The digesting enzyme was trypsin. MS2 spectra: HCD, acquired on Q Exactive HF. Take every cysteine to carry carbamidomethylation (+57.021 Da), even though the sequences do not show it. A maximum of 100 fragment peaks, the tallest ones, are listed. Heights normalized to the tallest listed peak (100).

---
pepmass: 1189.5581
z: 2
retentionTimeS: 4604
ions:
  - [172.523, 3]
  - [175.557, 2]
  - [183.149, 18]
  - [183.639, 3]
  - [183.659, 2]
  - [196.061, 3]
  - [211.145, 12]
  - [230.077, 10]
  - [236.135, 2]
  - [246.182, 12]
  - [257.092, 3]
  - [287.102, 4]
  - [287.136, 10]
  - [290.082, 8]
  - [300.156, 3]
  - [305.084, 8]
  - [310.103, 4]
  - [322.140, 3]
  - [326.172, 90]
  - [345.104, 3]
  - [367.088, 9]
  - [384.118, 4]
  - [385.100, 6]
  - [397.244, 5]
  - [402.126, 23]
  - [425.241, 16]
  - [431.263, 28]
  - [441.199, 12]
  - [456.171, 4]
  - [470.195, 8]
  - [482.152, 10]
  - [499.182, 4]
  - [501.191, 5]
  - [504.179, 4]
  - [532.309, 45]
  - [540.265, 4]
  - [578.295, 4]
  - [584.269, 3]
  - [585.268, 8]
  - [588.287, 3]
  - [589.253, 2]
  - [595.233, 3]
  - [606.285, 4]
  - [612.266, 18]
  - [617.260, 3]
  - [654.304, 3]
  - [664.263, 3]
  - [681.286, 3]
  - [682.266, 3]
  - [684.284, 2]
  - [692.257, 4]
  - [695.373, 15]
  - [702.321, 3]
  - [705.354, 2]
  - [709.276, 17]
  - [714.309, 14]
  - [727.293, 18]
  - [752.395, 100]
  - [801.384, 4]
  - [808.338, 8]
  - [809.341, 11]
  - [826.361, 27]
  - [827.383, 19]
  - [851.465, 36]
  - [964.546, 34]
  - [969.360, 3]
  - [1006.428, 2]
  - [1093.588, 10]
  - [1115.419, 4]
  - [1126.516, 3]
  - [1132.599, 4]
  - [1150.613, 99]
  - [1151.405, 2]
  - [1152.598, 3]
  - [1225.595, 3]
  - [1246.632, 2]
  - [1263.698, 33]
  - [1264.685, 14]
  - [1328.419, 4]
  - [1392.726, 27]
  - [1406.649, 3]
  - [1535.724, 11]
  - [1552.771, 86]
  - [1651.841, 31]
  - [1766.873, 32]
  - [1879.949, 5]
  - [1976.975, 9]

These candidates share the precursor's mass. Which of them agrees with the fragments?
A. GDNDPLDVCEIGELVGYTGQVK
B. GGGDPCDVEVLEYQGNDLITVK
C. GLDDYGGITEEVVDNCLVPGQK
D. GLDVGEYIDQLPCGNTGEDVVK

The answer is A.

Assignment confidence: probable
Peaks accounted for:
246.182  y2
431.263  y4
532.309  y5
695.373  y6
752.395  y7
851.465  y8
964.546  y9
1093.588  y10
1150.613  y11
1263.698  y12
1392.726  y13
1552.771  y14
1651.841  y15
1766.873  y16
1879.949  y17
287.102  b3
402.126  b4
499.182  b5
612.266  b6
727.293  b7
826.361  b8
1132.599  y11-H2O
384.118  b4-H2O
385.100  b4-NH3
482.152  b5-NH3
595.233  b6-NH3
709.276  b7-H2O
809.341  b8-NH3
969.360  b9-NH3
584.269  a6
183.149  PL-CO internal
211.145  PL internal
230.077  DN internal
287.136  TGQ internal
290.082  CE internal
300.156  EIG internal
322.140  GYT internal
326.172  DPL internal
345.104  DND internal
425.241  PLDV internal
441.199  DPLD internal
504.179  DVCE internal
585.268  PLDVC internal